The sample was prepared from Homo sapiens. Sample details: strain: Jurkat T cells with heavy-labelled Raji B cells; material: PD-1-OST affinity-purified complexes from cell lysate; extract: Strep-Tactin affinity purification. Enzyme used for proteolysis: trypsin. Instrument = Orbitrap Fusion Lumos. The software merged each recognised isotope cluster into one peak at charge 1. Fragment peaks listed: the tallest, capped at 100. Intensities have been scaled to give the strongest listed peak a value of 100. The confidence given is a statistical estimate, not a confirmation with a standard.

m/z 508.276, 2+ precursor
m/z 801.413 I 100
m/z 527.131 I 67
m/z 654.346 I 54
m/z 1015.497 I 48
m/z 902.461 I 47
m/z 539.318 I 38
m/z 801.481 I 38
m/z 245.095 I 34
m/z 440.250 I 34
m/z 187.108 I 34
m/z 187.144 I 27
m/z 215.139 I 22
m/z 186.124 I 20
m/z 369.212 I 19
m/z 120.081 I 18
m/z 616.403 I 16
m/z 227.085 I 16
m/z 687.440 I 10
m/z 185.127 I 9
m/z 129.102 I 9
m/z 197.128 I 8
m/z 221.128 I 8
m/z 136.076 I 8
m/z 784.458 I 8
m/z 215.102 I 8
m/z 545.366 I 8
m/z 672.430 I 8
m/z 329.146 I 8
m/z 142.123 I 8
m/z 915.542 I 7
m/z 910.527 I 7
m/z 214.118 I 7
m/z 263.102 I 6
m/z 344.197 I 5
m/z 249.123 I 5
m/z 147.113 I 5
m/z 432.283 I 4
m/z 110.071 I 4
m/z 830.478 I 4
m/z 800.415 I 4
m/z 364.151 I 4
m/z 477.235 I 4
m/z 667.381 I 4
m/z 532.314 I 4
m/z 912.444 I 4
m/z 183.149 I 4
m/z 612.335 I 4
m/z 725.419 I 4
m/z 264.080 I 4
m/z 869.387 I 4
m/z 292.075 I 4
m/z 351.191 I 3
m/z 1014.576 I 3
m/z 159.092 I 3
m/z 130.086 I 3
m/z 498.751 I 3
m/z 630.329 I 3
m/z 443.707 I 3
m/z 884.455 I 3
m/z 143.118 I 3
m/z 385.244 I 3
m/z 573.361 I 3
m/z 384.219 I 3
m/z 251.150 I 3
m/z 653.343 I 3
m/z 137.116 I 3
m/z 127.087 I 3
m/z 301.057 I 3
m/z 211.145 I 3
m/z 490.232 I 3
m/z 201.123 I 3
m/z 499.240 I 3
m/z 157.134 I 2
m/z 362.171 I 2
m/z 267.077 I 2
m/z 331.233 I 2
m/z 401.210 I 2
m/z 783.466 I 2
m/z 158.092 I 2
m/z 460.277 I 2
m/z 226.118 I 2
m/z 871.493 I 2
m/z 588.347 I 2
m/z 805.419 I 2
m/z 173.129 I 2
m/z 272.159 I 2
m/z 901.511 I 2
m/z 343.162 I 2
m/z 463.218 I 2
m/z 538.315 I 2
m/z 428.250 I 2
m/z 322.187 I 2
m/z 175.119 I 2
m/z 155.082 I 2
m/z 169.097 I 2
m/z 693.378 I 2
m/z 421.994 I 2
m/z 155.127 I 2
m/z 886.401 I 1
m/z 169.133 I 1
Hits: {"ITFDVAPSR(+10)": "99%"}
Formula: C39[13C]6H72N8[15N]4O14
Calculated mass: 1014.5374 Da
Backbone bonds with an ion: 8 of 8
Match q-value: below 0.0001
Assignments: 185.13 (y1); 272.16 (y2); 369.21 (y3); 440.25 (y4); 539.32 (y5); 654.35 (y6); 801.41 (y7); 401.21 (y7++); 902.46 (y8); 215.14 (b2); 477.24 (b4); 884.46 (y8-H2O); 197.13 (b2-H2O); 344.20 (b3-H2O); 187.14 (a2); 169.10 (internal-AP); 187.11 (internal-DV-CO); 215.10 (internal-DV); 221.13 (internal-TF-CO); 249.12 (internal-TF); 263.10 (internal-FD); 362.17 (internal-FDV); 364.15 (internal-TFD); 463.22 (internal-TFDV); 120.08 (F immonium)